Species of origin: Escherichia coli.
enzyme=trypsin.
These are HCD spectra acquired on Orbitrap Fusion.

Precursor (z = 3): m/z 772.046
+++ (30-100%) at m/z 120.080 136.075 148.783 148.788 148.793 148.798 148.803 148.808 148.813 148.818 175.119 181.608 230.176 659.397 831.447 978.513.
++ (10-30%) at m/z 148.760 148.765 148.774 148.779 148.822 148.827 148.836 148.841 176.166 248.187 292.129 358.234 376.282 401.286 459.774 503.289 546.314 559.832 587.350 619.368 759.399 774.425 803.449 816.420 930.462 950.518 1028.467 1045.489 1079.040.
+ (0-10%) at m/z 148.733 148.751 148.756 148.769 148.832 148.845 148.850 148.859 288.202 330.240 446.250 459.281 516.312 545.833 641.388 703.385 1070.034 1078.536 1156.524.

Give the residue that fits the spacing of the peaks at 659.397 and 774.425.
Peak-to-peak difference 115.028; matches asparagine (N) with deamidation, residue mass 115.027.

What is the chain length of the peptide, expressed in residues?
Peptide length = 19 residues.

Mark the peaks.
{"175.119": "y1 +R", "288.202": "y2 +L", "401.286": "y3 +L", "516.312": "y4 +D", "587.350": "y5 +A", "759.399": "y7 +GD", "816.420": "y8 +G", "930.462": "y9 +N", "1045.489": "y10 +D", "459.281": "b2 +(tmt)-QT", "546.314": "b3 +S", "659.397": "b4 +L", "774.425": "b5 +N(deam)", "831.447": "b6 +G", "978.513": "b7 +F", "1028.467": "y10-NH3", "1156.524": "y11-NH3", "641.388": "b4-H2O", "803.449": "a6", "950.518": "a7", "120.080": "immonium F", "136.075": "immonium Y"}

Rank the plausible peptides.
(tmt)-QTSLN(deam)GFYQDNGGDADLLR
Probability: 0.99

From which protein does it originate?
Cell division protein ZapD (zapD, Q8X988), residues 184 to 202.